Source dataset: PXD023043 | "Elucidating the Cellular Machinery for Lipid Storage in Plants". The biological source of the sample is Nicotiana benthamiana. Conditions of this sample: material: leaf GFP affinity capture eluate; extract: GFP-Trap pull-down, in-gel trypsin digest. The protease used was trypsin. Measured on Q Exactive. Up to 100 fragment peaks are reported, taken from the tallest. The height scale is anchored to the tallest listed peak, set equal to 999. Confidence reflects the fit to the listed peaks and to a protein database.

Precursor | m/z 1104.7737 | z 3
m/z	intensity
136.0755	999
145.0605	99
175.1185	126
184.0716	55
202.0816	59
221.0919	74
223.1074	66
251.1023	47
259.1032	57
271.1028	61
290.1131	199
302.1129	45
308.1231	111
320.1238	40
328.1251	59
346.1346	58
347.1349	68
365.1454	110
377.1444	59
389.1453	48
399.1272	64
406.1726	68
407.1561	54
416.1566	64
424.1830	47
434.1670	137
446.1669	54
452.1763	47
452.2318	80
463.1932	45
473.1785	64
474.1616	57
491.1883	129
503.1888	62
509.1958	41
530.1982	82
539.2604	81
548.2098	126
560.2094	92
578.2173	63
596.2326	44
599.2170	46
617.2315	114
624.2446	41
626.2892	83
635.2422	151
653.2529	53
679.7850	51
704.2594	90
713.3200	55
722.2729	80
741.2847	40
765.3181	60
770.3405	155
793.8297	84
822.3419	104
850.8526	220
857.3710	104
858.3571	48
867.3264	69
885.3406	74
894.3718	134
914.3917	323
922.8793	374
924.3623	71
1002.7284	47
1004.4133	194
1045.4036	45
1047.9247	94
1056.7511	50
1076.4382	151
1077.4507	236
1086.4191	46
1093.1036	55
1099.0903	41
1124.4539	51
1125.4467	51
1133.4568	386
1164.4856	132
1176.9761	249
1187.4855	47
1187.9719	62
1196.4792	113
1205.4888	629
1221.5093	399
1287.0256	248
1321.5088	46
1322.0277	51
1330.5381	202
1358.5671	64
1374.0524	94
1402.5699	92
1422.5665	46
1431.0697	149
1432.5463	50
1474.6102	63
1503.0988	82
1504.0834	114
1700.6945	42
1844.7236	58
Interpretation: GSYGSGGSSYGSGGGSYGSGGGGGGHGSYGSGSSSGGYR, almost certain, 99%
Elemental formula: C133H186N44O57
Monoisotopic mass: 3311.3008 Da
Precursor error: -0.5 ppm
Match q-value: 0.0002
Protein match: Keratin, type II cytoskeletal 1 (KRT1, P04264)
Location: 550-588
Order not fixed by the main ion series: G1-S2, S35-Y38
Interpreted peaks:
* 136.0755 = imm(Y)
* 1205.4888 = y29++
* 1221.5093 = y13
* 1133.4568 = y27++
* 922.8793 = y22++
* 914.3917 = y10
* 1176.9761 = y28++
* 1287.0256 = y30++
* 1077.4507 = y11
* 850.8526 = y20++
* 1330.5381 = y31++
* 290.1131 = b3-H2O
* 1004.4133 = y23++
* 770.3405 = y8
* 635.2422 = b8-H2O
* 1076.4382 = y25++
* 434.1670 = b5-H2O
* 894.3718 = y21++
* 1164.4856 = y12
* 491.1883 = b6-H2O
* 175.1185 = y1
* 548.2098 = b7-H2O
* 1196.4792 = y29-H2O++
* 308.1231 = b3
* 365.1454 = b4
* 857.3710 = y9
* 822.3419 = y19++
* 145.0605 = b2
* 1374.0524 = y32++
* 1047.9247 = y24++
* 1402.5699 = y33++
* 793.8297 = y18++
* 626.2892 = y6
* 1503.0988 = y36++
* 539.2604 = y5
* 722.2729 = b9-H2O
* 885.3406 = b10-H2O
* 221.0919 = int. YG
* 347.1349 = b4-H2O
* 223.1074 = int. SY-CO
* 1358.5671 = y14
* 765.3181 = y17++
* 202.0816 = int. GSG
* 259.1032 = int. GSGG
* 184.0716 = int. GSG-H2O
* 713.3200 = y7
* 653.2529 = b8
* 679.7850 = y14++
* 1322.0277 = y31-NH3++
* 1124.4539 = y27-H2O++
* 1056.7511 = y37+++
* 424.1830 = a5
* 452.1763 = b5
* 251.1023 = int. SY
* 1086.4191 = b13-H2O
* 1422.5665 = y34-NH3++
* 1700.6945 = y20
* 1099.0903 = precursor-NH3+++
* 509.1958 = b6